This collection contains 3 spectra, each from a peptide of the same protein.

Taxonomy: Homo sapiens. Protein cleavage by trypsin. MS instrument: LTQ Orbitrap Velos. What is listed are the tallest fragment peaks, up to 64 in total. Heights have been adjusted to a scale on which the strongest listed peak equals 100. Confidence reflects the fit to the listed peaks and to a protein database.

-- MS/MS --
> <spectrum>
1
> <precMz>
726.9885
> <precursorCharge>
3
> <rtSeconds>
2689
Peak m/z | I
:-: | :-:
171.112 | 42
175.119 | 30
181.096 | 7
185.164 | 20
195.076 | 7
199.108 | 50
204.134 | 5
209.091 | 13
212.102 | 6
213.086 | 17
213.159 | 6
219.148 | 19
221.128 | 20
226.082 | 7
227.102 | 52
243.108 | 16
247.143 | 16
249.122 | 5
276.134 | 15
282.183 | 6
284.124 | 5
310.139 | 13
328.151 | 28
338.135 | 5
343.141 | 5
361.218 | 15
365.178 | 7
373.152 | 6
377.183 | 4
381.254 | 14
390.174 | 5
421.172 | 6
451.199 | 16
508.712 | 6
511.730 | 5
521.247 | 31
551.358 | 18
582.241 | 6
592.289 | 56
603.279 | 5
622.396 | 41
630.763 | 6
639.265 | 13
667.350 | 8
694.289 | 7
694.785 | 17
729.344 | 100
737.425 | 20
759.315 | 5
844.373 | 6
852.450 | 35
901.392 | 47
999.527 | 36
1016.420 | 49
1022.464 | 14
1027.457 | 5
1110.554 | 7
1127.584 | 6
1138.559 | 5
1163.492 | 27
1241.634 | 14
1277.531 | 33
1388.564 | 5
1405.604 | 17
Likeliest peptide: GLEPETFQNFDGDHAC[Carbamidomethyl]SVR
Chance of being right: 0.99
Not ruled out: nothing close
Identified fragments: b2 171.112, y1 175.119, int. EP-CO 199.108, int. EP-H2O 209.091, int. TF-CO 221.128, int. EP 227.102, int. QN 243.108, int. TF 249.122, int. FQ 276.134, int. PET-H2O 310.139, int. PET 328.151, y3 361.218, y6++ 365.178, int. TFQ 377.183, int. FQN 390.174, y8++ 451.199, y9++ 508.712, y4 521.247, y10++ 582.241, y5 592.289, int. PETFQ 603.279, y11-NH3++ 630.763, y11++ 639.265, y12-H2O++ 694.289, y12-NH3++ 694.785, y6 729.344, y7 844.373, y8 901.392, y9 1016.420, y10 1163.492, y11 1277.531, y12-NH3 1388.564, y12 1405.604

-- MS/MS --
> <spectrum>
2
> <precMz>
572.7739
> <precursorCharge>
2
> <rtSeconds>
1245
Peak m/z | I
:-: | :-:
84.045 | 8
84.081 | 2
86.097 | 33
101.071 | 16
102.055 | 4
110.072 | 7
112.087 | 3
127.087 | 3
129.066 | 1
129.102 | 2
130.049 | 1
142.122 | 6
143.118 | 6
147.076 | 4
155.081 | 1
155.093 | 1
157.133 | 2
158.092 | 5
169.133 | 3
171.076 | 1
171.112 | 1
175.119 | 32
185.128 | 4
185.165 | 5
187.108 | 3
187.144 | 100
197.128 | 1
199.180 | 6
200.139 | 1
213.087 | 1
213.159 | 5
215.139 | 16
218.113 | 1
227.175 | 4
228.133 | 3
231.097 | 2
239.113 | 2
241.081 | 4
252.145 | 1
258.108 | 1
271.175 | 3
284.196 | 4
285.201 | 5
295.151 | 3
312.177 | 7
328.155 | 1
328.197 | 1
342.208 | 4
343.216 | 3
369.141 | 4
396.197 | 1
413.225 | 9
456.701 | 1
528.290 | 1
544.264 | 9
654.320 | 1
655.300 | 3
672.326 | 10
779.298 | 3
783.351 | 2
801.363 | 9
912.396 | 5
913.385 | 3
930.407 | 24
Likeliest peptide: TIEEQMTHR
Chance of being right: 0.99
Not ruled out: nothing close
Identified fragments: E-H2O immonium 84.045, L/I immonium 86.097, Q immonium 101.071, E immonium 102.055, H immonium 110.072, R-NH3 immonium 112.087, y1-NH3 158.092, y1 175.119, a2 187.144, b2-H2O 197.128, b2 215.139, int. TH 239.113, int. EQ 258.108, y2-NH3 295.151, y2 312.177, y5-NH3++ 328.155, y3-NH3 396.197, y3 413.225, y7-H2O++ 456.701, y4 544.264, y5-NH3 655.300, y5 672.326, y6-H2O 783.351, y6 801.363, y7-H2O 912.396, y7-NH3 913.385, y7 930.407

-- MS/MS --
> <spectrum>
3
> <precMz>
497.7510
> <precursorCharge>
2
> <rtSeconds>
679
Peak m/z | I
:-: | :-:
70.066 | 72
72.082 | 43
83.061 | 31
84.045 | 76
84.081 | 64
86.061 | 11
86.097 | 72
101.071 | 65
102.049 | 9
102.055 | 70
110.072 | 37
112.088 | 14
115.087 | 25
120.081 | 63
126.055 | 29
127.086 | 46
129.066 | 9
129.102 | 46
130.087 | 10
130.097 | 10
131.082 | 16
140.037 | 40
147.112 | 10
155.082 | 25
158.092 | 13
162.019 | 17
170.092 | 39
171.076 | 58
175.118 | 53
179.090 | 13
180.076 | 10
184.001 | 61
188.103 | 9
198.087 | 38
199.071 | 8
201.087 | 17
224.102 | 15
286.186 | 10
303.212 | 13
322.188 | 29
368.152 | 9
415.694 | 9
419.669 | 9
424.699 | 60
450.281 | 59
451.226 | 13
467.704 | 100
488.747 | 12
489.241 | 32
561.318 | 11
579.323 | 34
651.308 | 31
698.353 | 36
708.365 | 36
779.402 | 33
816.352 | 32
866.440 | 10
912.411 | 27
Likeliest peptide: QSAEEFRK
Chance of being right: 0.99
Not ruled out: nothing close
Identified fragments: E-H2O immonium 84.045, K-NH3 immonium 84.081, a1 101.071, E immonium 102.055, R-NH3 immonium 112.088, F immonium 120.081, y1-H2O 129.102, y1-NH3 130.087, y1 147.112, a2 188.103, b2-H2O 198.087, b2-NH3 199.071, y2-NH3 286.186, y2 303.212, b7-H2O++ 415.694, b7++ 424.699, y3 450.281, precursor-H2O++ 488.747, precursor-NH3++ 489.241, y4-H2O 561.318, y4 579.323, y5 708.365, y6 779.402, y7 866.440

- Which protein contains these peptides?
  Isoform 3 of Dystonin (DST, Q03001-3).